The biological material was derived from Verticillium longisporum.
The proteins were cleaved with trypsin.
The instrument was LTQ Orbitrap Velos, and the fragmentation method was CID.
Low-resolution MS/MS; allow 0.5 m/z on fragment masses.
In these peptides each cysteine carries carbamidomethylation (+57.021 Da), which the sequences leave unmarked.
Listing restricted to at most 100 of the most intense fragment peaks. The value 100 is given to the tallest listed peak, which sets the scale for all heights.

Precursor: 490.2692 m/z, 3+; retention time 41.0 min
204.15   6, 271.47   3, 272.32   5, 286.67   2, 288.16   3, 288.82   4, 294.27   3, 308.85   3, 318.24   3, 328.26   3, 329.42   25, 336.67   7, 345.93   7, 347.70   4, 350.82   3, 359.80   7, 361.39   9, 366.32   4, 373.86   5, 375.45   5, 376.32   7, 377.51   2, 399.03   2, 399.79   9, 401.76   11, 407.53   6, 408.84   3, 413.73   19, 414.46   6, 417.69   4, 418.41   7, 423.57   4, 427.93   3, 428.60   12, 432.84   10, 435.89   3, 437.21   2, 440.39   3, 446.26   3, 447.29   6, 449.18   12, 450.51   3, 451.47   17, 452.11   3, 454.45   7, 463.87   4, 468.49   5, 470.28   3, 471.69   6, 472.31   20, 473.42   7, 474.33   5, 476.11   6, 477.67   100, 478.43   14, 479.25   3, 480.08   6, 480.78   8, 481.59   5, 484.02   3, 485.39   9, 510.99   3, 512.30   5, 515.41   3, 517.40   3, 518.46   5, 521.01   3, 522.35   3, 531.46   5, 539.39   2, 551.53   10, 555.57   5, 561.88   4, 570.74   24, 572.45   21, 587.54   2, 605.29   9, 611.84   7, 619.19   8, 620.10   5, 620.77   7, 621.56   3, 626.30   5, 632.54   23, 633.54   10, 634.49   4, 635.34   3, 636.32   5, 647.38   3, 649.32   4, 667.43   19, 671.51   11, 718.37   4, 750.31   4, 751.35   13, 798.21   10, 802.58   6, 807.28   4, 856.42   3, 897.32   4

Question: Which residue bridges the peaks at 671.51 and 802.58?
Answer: Here the gap is 131.07, a match for methionine (M) with its residue mass of 131.04.

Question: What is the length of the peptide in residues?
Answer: 14 residues.

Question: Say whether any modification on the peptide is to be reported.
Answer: No reportable modification.

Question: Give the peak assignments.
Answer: 272.32 y2, 329.42 y3, 428.60 y4, 485.39 y5, 572.45 y6, 671.51 y7, 802.58 y8, 401.76 y8(2+), 667.43 b6, 399.79 b7(2+), 570.74 b11(2+) or y11-NH3(2+)

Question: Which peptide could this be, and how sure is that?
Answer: QSPQLLMVSGVGPR (confidence 99%)

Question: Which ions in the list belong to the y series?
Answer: y2, y3, y4, y5, y6, y7 and y8.